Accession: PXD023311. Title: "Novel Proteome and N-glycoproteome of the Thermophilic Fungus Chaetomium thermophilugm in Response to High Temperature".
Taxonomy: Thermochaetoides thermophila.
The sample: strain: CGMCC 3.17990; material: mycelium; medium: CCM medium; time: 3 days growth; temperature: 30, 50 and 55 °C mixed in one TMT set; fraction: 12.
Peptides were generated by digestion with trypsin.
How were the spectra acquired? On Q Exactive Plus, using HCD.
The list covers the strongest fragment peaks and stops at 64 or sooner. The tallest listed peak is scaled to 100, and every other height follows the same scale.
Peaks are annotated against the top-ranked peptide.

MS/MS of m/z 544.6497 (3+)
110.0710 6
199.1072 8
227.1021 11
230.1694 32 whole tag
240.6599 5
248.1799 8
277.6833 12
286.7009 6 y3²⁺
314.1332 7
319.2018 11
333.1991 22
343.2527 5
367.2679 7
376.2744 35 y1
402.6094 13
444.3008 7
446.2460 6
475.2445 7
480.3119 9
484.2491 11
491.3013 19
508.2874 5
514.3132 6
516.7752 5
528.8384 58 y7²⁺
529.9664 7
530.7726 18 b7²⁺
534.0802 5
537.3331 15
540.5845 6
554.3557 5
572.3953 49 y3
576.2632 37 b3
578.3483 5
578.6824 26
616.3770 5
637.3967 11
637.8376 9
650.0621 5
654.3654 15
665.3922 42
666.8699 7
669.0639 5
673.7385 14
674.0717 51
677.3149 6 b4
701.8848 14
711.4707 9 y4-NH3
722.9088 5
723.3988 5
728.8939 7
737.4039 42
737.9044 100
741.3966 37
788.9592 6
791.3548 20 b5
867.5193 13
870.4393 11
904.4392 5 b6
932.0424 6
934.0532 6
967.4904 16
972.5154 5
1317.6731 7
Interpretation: [+229.1629]-AC[+57.0215]DTNIRPVK[+229.1629]
Reliability: probable
Modified residues: a TMT 6/10/11-plex tag on the N-terminus, carbamidomethylation on C2 and a TMT 6/10/11-plex tag on K10; Intensity explained: 28%; Protein's organism: Chaetomium thermophilum
Probably co-isolated: [+229.1629]-LHGQPESYDK[+229.1629] [z=3] - 480.3119 is b2 | 491.3013 is y2 | 537.3331 is b3 | 654.3654 is y3 | 665.3922 is b4 | 741.3966 is y4 | 870.4393 is y5 | 967.4904 is y6